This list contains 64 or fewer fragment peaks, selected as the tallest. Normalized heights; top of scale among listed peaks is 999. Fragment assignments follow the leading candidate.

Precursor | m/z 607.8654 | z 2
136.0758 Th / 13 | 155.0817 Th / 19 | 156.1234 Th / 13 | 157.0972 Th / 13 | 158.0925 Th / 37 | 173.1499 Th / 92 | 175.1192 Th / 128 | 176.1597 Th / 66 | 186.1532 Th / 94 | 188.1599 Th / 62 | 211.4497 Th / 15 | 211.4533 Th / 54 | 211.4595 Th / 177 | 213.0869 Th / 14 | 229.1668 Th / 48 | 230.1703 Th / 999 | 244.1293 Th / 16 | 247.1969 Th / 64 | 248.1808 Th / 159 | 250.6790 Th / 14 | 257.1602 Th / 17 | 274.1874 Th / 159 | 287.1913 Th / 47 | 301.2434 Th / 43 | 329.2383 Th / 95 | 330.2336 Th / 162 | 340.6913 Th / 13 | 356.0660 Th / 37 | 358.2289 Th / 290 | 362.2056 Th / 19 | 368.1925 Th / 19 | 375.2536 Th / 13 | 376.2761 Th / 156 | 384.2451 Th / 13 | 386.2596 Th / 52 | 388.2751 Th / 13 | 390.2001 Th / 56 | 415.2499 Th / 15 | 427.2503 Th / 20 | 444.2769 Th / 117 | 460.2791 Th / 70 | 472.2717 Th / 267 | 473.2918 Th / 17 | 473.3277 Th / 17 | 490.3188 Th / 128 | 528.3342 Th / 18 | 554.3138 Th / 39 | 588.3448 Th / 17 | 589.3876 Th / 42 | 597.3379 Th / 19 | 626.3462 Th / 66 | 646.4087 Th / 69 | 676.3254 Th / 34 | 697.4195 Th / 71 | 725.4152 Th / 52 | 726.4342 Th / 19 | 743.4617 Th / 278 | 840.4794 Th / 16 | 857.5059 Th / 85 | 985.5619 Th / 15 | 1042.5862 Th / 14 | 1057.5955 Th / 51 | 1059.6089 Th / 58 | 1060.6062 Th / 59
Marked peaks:
376.2761  y1 +K[+229.1629]
490.3188  y2 +N
589.3876  y3 +V
646.4087  y4 +G
743.4617  y5 +P
857.5059  y6 +N
358.2289  b1 +[+229.1629]-Q
472.2717  b2 +N
626.3462  b4 +PG
725.4152  b5 +V
473.2918  y2-NH3
726.4342  y5-NH3
840.4794  y6-NH3
330.2336  a1
444.2769  a2
697.4195  a5
368.1925  int. NPGV
230.1703  intact tag
Sequence: [+229.1629]-QNPGVNK[+229.1629]
Probability: 0.99
Elemental formula: C47[13C]8H93N13[15N]2O15 | Calculated monoisotopic mass: 1213.7185 Da | Error: -1.8 ppm | Share of listed intensity explained: 57% | Cleavages seen: 6 of 6 | Protein match: Protein transport protein Sec16A (Sec16a, E9QAT4) | Location: 316-322

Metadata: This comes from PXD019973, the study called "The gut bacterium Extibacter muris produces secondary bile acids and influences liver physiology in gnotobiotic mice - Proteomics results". Sample from Mus musculus. Recorded for this sample: material: liver. Peptides were produced with trypsin as the protease. The measurements were made on Q Exactive HF.